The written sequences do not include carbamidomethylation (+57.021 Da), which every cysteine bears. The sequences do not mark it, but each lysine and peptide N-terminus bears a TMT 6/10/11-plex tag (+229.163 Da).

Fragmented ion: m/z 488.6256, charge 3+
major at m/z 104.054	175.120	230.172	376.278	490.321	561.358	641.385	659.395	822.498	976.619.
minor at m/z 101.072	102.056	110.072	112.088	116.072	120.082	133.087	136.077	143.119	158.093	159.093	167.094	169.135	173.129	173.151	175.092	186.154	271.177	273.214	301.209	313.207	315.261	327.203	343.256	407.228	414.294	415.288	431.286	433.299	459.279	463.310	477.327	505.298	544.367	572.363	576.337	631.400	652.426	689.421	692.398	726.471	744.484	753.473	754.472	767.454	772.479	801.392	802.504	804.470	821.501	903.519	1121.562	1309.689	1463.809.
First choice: AGTLSIMAGGK (very high, 99%)
Elemental formula: C58[13C]8H116N14[15N]2O18S | Monoisotopic mass: 1462.8583 Da | Share of listed intensity explained: 52% | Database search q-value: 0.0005 | Protein: 2-hydroxy-3-oxopropionate reductase (H16_B0941, Q0K2P2) | Organism: Cupriavidus necator | Neutral mass: 1462.855 Da
Fragment matches: 104.05 = imm. M, 230.17 = tag ion, 273.21 = a1, 301.21 = b1, 376.28 = y1, 415.29 = y2-H2O, 431.29 = a3, 433.30 = y2, 459.28 = b3, 490.32 = y3, 544.37 = a4, 561.36 = y4, 572.36 = b4, 631.40 = a5, 641.39 = b5-H2O, 659.40 = b5, 692.40 = y5, 744.48 = a6, 754.47 = b6-H2O, 772.48 = b6, 903.52 = b7

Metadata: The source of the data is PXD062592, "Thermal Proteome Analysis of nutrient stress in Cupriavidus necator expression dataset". Sample: Cupriavidus necator H16. Proteins were digested with trypsin. What were the spectra measured on? Q Exactive. Fragment m/z values are singly charged equivalents where a charge could be assigned, and as recorded otherwise.